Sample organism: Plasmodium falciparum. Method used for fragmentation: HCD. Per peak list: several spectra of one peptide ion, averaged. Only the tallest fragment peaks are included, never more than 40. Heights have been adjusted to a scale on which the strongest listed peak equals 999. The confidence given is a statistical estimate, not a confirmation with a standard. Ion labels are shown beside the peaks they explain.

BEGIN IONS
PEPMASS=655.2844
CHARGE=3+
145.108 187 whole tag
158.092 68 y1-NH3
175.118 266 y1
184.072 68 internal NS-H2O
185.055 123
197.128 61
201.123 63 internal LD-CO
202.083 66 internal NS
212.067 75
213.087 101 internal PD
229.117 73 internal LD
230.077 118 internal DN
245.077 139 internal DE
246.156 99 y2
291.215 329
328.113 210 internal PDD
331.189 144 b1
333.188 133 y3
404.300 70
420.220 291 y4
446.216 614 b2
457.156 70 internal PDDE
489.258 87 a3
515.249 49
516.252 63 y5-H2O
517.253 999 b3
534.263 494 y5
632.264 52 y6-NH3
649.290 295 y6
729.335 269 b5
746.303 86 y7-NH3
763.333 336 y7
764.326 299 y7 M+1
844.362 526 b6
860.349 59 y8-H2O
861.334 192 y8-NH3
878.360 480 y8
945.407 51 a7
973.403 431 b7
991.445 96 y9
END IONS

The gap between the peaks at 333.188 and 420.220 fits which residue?
Subtraction gives 87.032, which matches the residue mass of serine (S) (87.032).

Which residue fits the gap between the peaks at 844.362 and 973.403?
Gap of 129.041 observed, consistent with residue mass 129.043 for glutamate (E).

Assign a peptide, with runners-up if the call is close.
(itraq4)-WDAPDDELDNDNSSAR
Est. probability: 0.99

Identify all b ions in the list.
b1, b2, b3, b5, b6 and b7.

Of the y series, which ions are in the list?
y1, y2, y3, y4, y5, y6, y7, y8 and y9.